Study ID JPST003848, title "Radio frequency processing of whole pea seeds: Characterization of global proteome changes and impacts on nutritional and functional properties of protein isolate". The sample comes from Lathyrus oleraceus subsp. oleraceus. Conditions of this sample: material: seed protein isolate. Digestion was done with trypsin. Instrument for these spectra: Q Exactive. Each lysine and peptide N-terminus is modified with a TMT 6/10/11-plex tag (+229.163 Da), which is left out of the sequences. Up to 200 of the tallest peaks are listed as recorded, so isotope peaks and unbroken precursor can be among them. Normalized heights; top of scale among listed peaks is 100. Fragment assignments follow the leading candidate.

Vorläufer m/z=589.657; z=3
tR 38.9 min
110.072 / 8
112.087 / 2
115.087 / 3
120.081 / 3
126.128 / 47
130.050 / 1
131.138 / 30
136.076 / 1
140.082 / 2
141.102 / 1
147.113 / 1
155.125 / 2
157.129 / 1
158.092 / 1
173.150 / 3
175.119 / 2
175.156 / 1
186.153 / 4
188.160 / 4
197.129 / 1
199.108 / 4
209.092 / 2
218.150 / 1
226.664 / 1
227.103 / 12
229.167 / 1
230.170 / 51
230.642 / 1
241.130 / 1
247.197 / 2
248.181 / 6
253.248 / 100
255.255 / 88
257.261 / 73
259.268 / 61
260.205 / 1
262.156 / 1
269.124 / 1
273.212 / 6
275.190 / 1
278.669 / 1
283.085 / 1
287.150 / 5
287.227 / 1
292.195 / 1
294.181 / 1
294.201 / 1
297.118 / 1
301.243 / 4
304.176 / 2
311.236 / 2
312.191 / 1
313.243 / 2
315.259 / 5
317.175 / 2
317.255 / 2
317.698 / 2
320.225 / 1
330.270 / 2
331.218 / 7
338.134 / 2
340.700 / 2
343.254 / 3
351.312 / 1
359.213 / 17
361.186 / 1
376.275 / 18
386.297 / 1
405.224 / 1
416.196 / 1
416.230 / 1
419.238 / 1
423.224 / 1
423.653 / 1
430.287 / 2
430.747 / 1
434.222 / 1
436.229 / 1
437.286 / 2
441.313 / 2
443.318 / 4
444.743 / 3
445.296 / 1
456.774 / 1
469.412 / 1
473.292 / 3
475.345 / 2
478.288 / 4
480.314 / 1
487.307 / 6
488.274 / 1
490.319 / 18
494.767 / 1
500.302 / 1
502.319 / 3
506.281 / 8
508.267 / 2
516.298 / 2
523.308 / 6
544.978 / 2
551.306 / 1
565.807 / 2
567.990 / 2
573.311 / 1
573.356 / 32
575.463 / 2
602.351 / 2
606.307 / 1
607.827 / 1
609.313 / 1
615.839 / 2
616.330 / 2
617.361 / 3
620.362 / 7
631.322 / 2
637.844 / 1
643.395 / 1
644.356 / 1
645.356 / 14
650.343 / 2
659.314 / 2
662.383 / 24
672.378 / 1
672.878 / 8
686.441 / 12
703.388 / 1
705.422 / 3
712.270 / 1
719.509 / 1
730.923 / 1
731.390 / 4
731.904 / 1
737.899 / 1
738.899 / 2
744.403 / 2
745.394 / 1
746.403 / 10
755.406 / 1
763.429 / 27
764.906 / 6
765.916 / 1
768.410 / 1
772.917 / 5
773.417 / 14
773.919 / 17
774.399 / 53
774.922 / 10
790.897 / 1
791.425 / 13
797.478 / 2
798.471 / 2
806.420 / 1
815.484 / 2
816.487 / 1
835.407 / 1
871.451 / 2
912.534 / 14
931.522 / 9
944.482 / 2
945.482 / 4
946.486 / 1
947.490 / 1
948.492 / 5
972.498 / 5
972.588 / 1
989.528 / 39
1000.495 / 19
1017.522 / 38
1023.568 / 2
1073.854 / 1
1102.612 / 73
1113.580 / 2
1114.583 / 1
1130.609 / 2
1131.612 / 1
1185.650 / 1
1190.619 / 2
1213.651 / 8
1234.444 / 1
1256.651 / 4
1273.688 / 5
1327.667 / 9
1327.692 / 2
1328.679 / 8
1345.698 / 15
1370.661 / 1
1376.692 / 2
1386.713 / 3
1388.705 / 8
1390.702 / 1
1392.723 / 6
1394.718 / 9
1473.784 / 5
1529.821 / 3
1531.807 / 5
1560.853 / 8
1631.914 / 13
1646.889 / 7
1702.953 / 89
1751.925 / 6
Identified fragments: 376.28 [y1 +K], 490.32 [y2 +N], 359.21 [b1 +E], 506.28 [b2 +F], 662.38 [b3 +R], 791.43 [b4 +E], 444.74 [b5 2+ +P], 1017.52 [b6 +E], 1130.61 [b7 +I], 565.81 [b7 2+], 473.29 [y2-NH3], 573.36 [y3-CH4SO], 686.44 [y4-CH4SO], 815.48 [y5-CH4SO], 912.53 [y6-CH4SO], 488.27 [b2-H2O], 645.36 [b3-NH3], 773.42 [b4-H2O], 774.40 [b4-NH3], 871.45 [b5-NH3], 436.23 [b5-NH3 2+], 1000.50 [b6-NH3], 1113.58 [b7-NH3], 1327.69 [b9-CH4SO], 331.22 [a1], 478.29 [a2], 763.43 [a4], 989.53 [a6], 1102.61 [a7], 112.09 [immonium R-NH3], 120.08 [immonium F], 230.17 [whole tag], 126.13 [reporter], 131.14 [reporter], 816.49 [y5-CH4SO 13C], 1114.58 [b7-NH3 13C], 1131.61 [b7 13C]
ID: EFREPEIM(+15.99)NK
Match probability: 99%
Modifications: oxidation on M8 | Bonds covered: 9 of 9 | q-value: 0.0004 | Source protein: UspA domain-containing protein (KIW84_076603, A0A9D5A1D2) | Position in protein: 90-99 | Protein's organism: Pisum sativum | Order not shown by the fragments: none